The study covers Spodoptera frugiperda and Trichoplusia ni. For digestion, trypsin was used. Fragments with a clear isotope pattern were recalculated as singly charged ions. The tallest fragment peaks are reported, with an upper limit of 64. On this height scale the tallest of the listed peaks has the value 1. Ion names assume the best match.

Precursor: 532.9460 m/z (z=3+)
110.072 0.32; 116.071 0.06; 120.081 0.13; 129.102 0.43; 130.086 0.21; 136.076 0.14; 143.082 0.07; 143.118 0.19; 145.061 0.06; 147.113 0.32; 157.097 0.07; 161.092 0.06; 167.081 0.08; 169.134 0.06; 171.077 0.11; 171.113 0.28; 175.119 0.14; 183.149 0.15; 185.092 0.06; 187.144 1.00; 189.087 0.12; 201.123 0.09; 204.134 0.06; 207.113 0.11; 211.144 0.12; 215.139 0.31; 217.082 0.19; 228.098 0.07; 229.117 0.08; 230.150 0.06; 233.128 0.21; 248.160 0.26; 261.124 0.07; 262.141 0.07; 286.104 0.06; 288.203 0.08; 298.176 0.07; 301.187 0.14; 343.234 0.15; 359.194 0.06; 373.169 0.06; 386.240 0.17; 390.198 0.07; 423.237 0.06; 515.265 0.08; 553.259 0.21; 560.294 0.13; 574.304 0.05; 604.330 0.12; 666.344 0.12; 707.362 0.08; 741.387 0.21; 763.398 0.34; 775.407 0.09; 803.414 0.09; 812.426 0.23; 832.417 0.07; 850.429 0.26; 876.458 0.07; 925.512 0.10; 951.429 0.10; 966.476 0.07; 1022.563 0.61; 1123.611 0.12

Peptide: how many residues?
Residue count: 15.

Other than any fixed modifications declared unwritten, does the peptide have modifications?
No modifications to list.

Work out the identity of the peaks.
immonium H 110.072; y2-NH3++ 116.071; y1-H2O+ 129.102; y1-NH3+ 130.086; a2+ 143.118; y1+ 147.113; b2+ 171.113; a3+ 230.150; y2+ 248.160; b4+ 359.194; y5+ 604.330; y6+ 741.387; y7+ 812.426; y8+ 925.512; y9+ 1022.563; y10+ 1123.611

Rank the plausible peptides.
LGSTDTPLAHNLETK
Certainty: secure

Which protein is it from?
SFRICE_007948 (SFRICE_007948, A0A2H1VGZ4, Spodoptera frugiperda), residues 186 to 200 (other genes whose proteins hold it: 1).

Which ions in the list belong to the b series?
b2 and b4.

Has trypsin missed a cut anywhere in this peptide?
Missed sites: 0.